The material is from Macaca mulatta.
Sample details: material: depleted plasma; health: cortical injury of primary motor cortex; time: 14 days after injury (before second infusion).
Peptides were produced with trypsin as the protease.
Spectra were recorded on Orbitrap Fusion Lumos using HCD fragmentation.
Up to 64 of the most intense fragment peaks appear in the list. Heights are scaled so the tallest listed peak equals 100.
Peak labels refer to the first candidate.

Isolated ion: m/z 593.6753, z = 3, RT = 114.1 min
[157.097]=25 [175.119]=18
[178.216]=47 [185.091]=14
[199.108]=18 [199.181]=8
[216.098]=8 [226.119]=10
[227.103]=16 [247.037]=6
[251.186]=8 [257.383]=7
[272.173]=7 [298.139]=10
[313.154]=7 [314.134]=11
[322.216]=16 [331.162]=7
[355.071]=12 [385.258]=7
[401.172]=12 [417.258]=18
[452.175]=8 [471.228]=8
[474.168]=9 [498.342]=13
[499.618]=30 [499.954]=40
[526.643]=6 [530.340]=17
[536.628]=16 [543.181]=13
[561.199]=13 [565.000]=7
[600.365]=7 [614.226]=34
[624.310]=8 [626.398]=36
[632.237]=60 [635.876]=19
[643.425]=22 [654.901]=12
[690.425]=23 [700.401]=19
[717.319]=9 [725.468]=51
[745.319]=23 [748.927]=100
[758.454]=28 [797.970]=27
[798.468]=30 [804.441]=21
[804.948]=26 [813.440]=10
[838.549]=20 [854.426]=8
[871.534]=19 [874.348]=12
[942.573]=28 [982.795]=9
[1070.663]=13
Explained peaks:
175.119,y1
272.173,y2
385.258,y3
498.342,y4
626.398,y5
725.468,y6
838.549,y7
654.901,y11²⁺
690.425,y12²⁺
797.970,y14²⁺
185.091,b2
471.228,b5
157.097,a2
798.468,y14²⁺ isotope
ID: SPSQADINKIVQLLPR
Conf.: very strong, 99%
PTMs: none
Elemental formula: C78H135N23O24
Matched intensity: 25%
Bonds covered: 10 of 15
Protein: Apolipoprotein B-100 (APOB, F7CEU1)
Residues: 564-579
Precursor neutral mass: 1778.004 Da
Order not fixed by the main ion series: S1-P2, S3-Q4, D6-K9